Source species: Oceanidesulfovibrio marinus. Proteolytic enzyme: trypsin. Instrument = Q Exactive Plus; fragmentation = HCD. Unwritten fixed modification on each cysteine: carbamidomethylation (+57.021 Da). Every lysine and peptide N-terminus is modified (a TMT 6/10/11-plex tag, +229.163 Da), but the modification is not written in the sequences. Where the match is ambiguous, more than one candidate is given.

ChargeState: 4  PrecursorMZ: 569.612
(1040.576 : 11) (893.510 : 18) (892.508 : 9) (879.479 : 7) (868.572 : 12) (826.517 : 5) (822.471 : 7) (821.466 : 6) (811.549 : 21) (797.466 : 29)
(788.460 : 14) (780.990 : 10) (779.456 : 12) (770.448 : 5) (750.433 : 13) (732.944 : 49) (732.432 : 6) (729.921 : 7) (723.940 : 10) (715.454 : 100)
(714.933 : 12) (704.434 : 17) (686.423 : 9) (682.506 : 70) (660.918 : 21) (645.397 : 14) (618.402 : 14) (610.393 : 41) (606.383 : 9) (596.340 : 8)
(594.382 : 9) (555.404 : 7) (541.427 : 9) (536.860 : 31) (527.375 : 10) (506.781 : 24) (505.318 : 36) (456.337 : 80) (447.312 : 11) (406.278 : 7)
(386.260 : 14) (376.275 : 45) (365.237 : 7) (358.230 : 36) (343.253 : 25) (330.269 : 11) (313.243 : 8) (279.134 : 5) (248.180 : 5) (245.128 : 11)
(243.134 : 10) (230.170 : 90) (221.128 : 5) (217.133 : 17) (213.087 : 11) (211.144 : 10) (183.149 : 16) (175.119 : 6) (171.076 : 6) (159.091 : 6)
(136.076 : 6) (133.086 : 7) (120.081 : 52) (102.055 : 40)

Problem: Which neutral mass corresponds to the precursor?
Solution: Applying (m/z − 1.00728) × 4 yields 2274.419 Da.

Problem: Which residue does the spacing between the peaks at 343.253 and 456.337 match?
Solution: For a gap of 113.084, the match is leucine or isoleucine (L/I), with residue mass 113.084.

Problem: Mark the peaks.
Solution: 376.275 [y1]; 505.318 [y2]; 618.402 [y3]; 715.454 [y4]; 358.230 [y4++]; 536.860 [y5++]; 610.393 [y6++]; 660.918 [y7++]; 704.434 [y8++]; 732.944 [y9++]; 797.466 [y10++]; 343.253 [b1]; 456.337 [b2]; 682.506 [b4]; 811.549 [b5]; 868.572 [b6]; 780.990 [b10++]; 723.940 [y9-H2O++]; 788.460 [y10-H2O++]; 541.427 [a3]; 183.149 [internal-PL-CO]; 211.144 [internal-PL]; 243.134 [internal-IE]; 606.383 [internal-TFK]; 102.055 [E immonium]; 120.081 [F immonium]; 230.170 [cleaved tag]

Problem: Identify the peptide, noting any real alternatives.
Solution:
1) LLLIEGSTFKPLEK - 99%

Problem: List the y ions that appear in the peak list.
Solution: y1, y2, y3, y4, y5, y6, y7, y8, y9 and y10.

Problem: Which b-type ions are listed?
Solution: b1, b2, b4, b5, b6 and b10.

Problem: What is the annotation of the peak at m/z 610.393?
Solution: The ion y6++ gives the peak at m/z 610.393; it corresponds to the last 6 residues (FKPLEK), charge 2+.

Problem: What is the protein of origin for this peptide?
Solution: NADH-quinone oxidoreductase subunit C (E8L03_14950, A0ABX6NKK3), residues 177 to 190; the same sequence is also encoded elsewhere (other genes: 1).